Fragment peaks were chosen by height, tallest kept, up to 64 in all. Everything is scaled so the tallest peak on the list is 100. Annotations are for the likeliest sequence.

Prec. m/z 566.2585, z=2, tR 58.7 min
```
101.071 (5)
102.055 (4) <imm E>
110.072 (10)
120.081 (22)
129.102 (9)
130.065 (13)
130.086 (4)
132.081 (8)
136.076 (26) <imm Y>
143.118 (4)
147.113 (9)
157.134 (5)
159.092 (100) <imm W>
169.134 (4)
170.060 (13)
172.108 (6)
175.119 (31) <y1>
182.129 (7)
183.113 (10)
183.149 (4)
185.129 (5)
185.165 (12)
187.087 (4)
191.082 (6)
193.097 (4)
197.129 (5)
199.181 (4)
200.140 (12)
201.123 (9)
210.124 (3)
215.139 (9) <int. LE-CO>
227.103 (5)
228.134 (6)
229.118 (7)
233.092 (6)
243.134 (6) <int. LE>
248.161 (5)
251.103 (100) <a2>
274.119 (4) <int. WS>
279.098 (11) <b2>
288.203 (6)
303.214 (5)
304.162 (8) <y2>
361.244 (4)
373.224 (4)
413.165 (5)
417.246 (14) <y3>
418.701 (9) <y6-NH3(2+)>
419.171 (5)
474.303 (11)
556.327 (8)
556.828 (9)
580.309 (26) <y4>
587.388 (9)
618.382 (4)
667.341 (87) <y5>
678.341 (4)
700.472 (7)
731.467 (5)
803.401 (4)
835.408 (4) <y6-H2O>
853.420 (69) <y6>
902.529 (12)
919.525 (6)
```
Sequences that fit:
* DYWSYLER, 0.99
Error: -0.7 ppm | Explained intensity: 60% | Bonds covered: 6 of 7 | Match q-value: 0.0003

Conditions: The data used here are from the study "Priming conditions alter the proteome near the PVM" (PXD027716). The biological source of the sample is Mus musculus. The sample: strain: T. gondii ME49 expressing GFP and luciferase; material: bone marrow-derived dendritic cells; treatment: Toxoplasma gondii infection; time: 2 h post-infection. Digested with trypsin. Mass spectrometer Q Exactive HF, fragmentation HCD.